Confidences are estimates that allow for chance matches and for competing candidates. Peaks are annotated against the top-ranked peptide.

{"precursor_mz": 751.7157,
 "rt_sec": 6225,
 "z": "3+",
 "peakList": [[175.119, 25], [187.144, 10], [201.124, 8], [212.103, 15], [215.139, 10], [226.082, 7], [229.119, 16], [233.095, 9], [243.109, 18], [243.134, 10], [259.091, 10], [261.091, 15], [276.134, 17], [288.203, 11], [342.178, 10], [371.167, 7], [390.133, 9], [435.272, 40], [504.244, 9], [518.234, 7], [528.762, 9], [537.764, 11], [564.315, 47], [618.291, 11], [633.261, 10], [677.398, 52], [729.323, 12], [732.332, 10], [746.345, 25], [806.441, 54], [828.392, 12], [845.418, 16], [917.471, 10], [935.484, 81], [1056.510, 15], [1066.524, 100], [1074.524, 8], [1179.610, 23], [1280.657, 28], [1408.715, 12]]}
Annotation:
175.119	y1 +R
288.203	y2 +L
435.272	y3 +F
564.315	y4 +E
677.398	y5 +L
806.441	y6 +E
935.484	y7 +E
1066.524	y8 +M
1179.610	y9 +L
1280.657	y10 +T
1408.715	y11 +Q
229.119	b2 +ID
504.244	b4 +FQ
618.291	b5 +N
746.345	b6 +Q
845.418	b7 +V
1074.524	b9 +QT
917.471	y7-H2O
729.323	b6-NH3
828.392	b7-NH3
1056.510	b9-H2O
201.124	a2
187.144	int. TL-CO
215.139	int. TL
233.095	int. ME-CO
243.109	int. QN
243.134	int. EL
259.091	int. EE
261.091	int. ME
276.134	int. FQ
342.178	int. NQV
371.167	int. QNQ
390.133	int. MEE
518.234	int. FQNQ
Putative IDs: {"IDFQNQVQTLMEELEFLR": "99%"}
Share of listed intensity explained: 92%
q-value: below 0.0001
Neutral mass: 2252.125 Da

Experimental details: The proteins were cleaved with trypsin. Fragmentation | HCD.